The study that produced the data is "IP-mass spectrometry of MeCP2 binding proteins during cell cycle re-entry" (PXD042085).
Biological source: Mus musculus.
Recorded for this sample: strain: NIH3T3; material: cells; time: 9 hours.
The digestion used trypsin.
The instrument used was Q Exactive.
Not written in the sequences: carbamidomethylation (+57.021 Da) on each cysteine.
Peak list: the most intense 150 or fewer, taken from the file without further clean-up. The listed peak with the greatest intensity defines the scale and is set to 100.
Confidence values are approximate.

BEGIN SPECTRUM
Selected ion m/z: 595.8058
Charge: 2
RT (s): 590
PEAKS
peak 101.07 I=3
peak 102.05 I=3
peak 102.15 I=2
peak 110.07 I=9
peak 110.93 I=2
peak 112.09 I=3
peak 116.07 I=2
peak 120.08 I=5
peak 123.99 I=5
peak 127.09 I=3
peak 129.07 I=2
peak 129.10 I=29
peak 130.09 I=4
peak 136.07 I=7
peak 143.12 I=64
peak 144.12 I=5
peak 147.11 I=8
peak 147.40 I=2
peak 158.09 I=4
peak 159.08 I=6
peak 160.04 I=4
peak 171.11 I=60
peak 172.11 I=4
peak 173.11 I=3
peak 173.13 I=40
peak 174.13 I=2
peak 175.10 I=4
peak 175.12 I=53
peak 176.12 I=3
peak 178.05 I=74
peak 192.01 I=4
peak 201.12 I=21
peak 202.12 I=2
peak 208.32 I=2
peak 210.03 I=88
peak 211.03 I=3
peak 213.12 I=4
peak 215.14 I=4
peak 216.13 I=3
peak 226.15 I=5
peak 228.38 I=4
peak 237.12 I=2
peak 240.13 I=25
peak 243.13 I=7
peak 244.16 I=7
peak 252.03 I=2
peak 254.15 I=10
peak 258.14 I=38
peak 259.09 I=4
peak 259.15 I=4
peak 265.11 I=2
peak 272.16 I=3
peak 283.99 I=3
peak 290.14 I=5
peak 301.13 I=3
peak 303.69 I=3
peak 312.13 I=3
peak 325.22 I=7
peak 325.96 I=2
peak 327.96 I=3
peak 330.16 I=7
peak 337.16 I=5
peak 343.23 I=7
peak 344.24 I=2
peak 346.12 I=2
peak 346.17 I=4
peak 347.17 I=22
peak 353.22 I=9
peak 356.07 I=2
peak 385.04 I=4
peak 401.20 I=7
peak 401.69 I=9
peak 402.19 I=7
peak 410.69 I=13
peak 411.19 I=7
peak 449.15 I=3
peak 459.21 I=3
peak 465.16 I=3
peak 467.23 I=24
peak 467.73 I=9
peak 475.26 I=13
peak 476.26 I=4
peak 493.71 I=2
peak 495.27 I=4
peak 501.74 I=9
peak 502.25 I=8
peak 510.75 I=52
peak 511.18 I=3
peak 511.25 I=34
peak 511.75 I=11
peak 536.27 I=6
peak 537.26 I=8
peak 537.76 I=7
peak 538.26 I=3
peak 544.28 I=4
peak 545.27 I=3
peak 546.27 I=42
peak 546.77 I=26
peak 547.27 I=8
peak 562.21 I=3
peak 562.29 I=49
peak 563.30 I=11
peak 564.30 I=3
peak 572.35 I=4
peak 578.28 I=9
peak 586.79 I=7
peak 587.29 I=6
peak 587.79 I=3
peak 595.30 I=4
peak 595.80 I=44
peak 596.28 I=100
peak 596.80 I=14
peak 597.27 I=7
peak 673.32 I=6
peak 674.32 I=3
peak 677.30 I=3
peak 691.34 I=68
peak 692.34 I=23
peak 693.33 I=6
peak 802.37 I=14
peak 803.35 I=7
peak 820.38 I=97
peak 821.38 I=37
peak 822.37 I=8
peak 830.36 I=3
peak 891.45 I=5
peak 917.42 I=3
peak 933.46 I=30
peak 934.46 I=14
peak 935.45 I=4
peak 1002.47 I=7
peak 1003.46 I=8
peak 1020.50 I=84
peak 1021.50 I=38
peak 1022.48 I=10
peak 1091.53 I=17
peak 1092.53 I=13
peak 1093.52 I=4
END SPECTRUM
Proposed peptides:
- VASLEESKGDR	near certain, 99%
PTMs: none | Formula: C48H83N15O20 | Monoisotopic mass: 1189.5939 Da | Matched intensity: 67% | Bond coverage: 10 of 10 | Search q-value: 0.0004 | Protein match: Cytoskeleton-associated protein 4 (Ckap4, Q8BMK4) | Location: 252-262 | Observed mass: 1189.597 Da | Residues whose order the peaks leave open: none
Peak identities:
immonium E	102.05
immonium R-NH3	112.09
a2+	143.12
a2+ 13C	144.12
y1-NH3+	158.09
AS internal	159.08
b2+	171.11
b2+ 13C	172.11
SL-CO internal	173.13
SL-CO internal 13C	174.13
y1+	175.12
y1+ 13C	176.12
SL internal	201.12
SL internal 13C	202.12
LE-CO internal	215.14
SK internal	216.13
b3-H2O+	240.13
LE internal	243.13
b3+	258.14
EE internal	259.09
b3+ 13C	259.15
y2+	290.14
SLE internal	330.16
y6-H2O++	337.16
y6++	346.17
y3+	347.17
b4-H2O+	353.22
ASLE internal	401.20
y7-H2O++	401.69
y7-H2O++ 13C	402.19
y7++	410.69
y7++ 13C	411.19
SLEE internal	459.21
y8++	467.23
y8++ 13C	467.73
y4+	475.26
y4+ 13C	476.26
y9++	510.75
y9++ 13C	511.25
y9++ 13C2	511.75
y10-H2O++	537.26
y10-H2O++ 13C	537.76
y10-H2O++ 13C2	538.26
y5-NH3+	545.27
y10++	546.27
y10++ 13C	546.77
y5+	562.29
y5+ 13C	563.30
p++	595.80
y6-H2O+	673.32
y6+	691.34
y6+ 13C	692.34
y7-H2O+	802.37
y7-NH3+	803.35
y7+	820.38
y7+ 13C	821.38
y8+	933.46
y8+ 13C	934.46
y9-NH3+	1003.46
y9+	1020.50
y9+ 13C	1021.50
y10+	1091.53
y10+ 13C	1092.53